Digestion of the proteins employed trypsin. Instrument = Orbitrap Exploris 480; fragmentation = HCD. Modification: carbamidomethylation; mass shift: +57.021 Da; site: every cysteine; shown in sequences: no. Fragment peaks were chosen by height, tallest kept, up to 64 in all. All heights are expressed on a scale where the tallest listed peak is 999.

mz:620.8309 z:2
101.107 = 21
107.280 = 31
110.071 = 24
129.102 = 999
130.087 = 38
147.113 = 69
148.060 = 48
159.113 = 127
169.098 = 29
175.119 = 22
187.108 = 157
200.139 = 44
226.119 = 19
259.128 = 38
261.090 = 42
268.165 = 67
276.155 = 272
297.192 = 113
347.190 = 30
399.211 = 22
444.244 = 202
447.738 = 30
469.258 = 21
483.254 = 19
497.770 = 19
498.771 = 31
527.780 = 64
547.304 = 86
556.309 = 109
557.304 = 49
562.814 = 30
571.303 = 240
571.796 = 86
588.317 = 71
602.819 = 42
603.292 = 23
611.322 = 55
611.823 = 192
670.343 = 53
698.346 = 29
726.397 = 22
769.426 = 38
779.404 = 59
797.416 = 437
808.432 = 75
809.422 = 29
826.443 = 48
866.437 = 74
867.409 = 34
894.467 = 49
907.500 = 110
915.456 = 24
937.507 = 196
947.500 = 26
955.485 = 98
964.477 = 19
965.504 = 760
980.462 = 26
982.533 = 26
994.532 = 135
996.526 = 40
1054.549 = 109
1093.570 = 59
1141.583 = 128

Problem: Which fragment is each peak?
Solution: y1 148.060, y2 276.155, y3 347.190, y4 444.244, y6 670.343, y7 826.443, y8 955.485, y9 1054.549, y9++ 527.780, y10 1141.583, b2 187.108, b7 797.416, b7++ 399.211, b8 894.467, b8++ 447.738, b9 965.504, b9++ 483.254, b10++ 547.304, y2-NH3 259.128, y7-H2O 808.432, y7-NH3 809.422, b2-H2O 169.098, b3-H2O 268.165, b7-H2O 779.404, b9-H2O 947.500, a2 159.113, a9 937.507, precursor-H2O++ 611.823, int. AK 200.139, int. PAK 297.192, imm. K 101.107

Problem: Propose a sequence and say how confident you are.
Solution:
#1 VSVERPEPAKE [99%]

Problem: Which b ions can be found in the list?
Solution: b2, b7, b8, b9 and b10.

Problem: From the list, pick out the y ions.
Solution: y1, y2, y3, y4, y6, y7, y8, y9 and y10.

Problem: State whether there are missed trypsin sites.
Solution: Missed after K10; count 1.